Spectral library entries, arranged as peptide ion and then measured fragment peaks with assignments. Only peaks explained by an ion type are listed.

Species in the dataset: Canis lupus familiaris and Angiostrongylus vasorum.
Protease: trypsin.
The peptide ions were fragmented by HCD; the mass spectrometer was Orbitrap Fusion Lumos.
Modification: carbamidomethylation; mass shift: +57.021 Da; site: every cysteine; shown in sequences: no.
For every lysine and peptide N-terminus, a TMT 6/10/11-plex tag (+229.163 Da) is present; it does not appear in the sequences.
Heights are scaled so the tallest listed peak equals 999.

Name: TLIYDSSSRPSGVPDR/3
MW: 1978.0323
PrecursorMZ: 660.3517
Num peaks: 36
136.076 110 immonium Y
175.119 999 y_1
185.092 68 PS internal
213.087 77 PD internal
230.170 366 cleaved tag
303.223 123 a_1
331.218 117 b_1
364.191 96 y_7++
370.172 251 y_3-NH3
387.199 195 y_3
416.306 71 a_2
418.204 67 SSSR internal
444.302 278 b_2
543.289 62 y_5
557.386 337 b_3
563.784 74 y_11-H2O++
572.789 980 y_11++
626.840 73 b_9++
630.301 112 y_12++
654.352 84 prec-H2O+++
711.834 112 y_13++
720.450 98 b_4
727.373 795 y_7
747.393 172 b_12++
768.376 157 y_14++
796.928 412 b_13++
824.917 153 y_15++
835.476 711 b_5
902.968 692 b_15++
922.507 108 b_6
953.479 93 y_9-NH3
1009.535 56 b_7
1127.549 57 y_11-NH3
1235.647 74 b_9-NH3
1242.576 82 y_12-NH3
1405.630 79 y_13-NH3
Match confidence: firm, 99%

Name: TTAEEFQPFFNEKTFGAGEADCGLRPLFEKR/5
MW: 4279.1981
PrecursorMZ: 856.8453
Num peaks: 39
101.071 49 immonium Q
102.055 40 immonium E
120.080 358 immonium F
175.118 97 y_1
217.133 155 PF-CO internal
230.170 226 cleaved tag
245.128 84 PF internal
266.691 93 y_2++
276.134 50 FQ internal
331.217 51 b_1
432.265 82 b_2
475.307 41 a_3
502.292 86 y_10+++
503.302 204 b_3
532.376 125 y_2
604.350 72 a_4
632.345 481 b_4
733.392 170 a_5
743.377 38 b_5-H2O
744.422 77 y_10-NH3++
744.923 80 y_10-NH3++ M+1
752.934 275 y_10++
761.387 999 b_5
845.966 46 y_12++
846.467 65 y_12++ M+1
880.461 73 a_6
908.457 302 b_6
913.826 133 y_20+++
938.998 73 y_14++
974.510 34 y_15++
994.519 41 y_16-NH3++
1001.599 34 y_6-NH3
1003.027 99 y_16++
1008.518 58 a_7
1018.624 105 y_6
1036.513 221 b_7
1076.559 71 y_17++
1127.085 47 y_18++
1127.587 76 y_18++ M+1
Match confidence: firm, 99%

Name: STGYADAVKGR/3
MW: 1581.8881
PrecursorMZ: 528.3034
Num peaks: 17
112.087 40 immonium R-NH3
136.075 51 immonium Y
175.119 80 y_1
230.170 209 cleaved tag
380.255 999 y_5++
437.768 39 y_6++
475.271 113 b_3
522.299 114 prec-H2O+++
572.370 101 y_3-NH3
610.338 71 a_4
633.852 98 y_10++
638.334 210 b_4
676.382 49 b_9++
704.890 66 b_10++
709.370 55 b_5
824.397 550 b_6
895.434 119 b_7
Match confidence: firm, 99%